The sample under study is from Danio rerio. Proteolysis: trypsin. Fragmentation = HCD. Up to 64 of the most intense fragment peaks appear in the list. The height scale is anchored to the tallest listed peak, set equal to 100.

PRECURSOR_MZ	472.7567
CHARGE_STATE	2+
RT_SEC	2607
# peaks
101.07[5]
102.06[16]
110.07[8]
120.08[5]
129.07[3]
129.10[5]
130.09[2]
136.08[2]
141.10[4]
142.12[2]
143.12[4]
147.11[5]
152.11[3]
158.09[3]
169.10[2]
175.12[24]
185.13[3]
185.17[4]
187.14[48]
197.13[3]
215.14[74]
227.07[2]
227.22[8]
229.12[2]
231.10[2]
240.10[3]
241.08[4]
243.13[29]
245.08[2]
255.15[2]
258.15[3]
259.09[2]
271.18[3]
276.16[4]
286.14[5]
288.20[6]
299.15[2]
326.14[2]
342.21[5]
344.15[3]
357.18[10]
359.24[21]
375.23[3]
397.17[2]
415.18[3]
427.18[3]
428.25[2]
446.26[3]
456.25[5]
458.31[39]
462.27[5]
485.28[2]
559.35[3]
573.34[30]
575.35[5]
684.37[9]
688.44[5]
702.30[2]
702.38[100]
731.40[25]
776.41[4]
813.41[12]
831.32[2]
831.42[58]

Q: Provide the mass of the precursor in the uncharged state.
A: With 1.00728 as the proton mass, (m/z − 1.00728) × 2 = 943.499 Da.

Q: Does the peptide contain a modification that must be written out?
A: No, none to report.

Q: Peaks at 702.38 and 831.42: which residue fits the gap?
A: The residue matching the gap of 129.04 is glutamate (E), residue mass 129.04.

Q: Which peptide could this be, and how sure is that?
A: LEEDVALR (prob. 99%)

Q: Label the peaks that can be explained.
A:
y1: 175.12
y2: 288.20
y3: 359.24
y4: 458.31
y5: 573.34
y6: 702.38
y7: 831.42
b2: 243.13
y1-NH3: 158.09
y2-NH3: 271.18
y3-NH3: 342.21
y6-H2O: 684.37
y7-H2O: 813.41
a2: 215.14
internal AL: 185.13
internal ED-H2O: 227.07
internal EE-CO: 231.10
internal EE-H2O: 241.08
internal ED: 245.08
internal EE: 259.09
internal DVA: 286.14
internal EDV-H2O: 326.14
internal EDV: 344.15
internal EDVA: 415.18
imm E: 102.06